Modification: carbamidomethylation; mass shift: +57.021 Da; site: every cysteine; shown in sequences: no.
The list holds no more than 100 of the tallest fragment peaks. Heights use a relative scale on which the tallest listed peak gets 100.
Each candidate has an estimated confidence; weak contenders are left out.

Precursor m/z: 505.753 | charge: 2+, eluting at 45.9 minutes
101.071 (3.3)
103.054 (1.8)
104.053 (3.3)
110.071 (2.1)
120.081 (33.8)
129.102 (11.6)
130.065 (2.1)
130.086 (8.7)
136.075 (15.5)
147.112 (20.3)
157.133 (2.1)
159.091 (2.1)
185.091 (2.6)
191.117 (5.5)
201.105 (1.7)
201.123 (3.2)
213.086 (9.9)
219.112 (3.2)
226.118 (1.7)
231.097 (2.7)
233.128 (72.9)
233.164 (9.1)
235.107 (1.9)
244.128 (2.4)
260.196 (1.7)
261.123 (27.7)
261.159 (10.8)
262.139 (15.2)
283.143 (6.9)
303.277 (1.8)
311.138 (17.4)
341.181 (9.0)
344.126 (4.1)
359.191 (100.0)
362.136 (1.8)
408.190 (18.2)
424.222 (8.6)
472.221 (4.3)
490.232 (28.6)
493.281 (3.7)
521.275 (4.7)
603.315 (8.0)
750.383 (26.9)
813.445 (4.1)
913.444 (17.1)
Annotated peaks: y1 147.112; y2 262.139; y3 359.191; y4 490.232; y5 603.315; y6 750.383; y7 913.444; b2 261.123; b3 408.190; b4 521.275; y1-H2O 129.102; y1-NH3 130.086; y2-H2O 244.128; y3-H2O 341.181; y4-H2O 472.221; a2 233.128; a4 493.281; int. PD-CO 185.091; int. PD 213.086; int. FI-CO 233.164; int. FI 261.159; int. YF-CO 283.143; int. YF 311.138; int. MPD 344.126; int. YFI 424.222; Imm-M 104.053; Imm-F 120.081; Imm-Y 136.075
Best match: PYFIMPDK 99%
PTMs: none; Calculated monoisotopic mass: 1009.4943 Da; Intensity explained: 92%; Protein match: DNA replication licensing factor MCM5 (MCM5, P33992); Precursor neutral mass: 1009.491 Da; Stretches of unproven order: none

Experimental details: Source species: Homo sapiens. The sample: strain: HEK293; material: cells; extract: total proteome; method: SILAC labelling; fraction: 02. Ion dissociation was performed by HCD.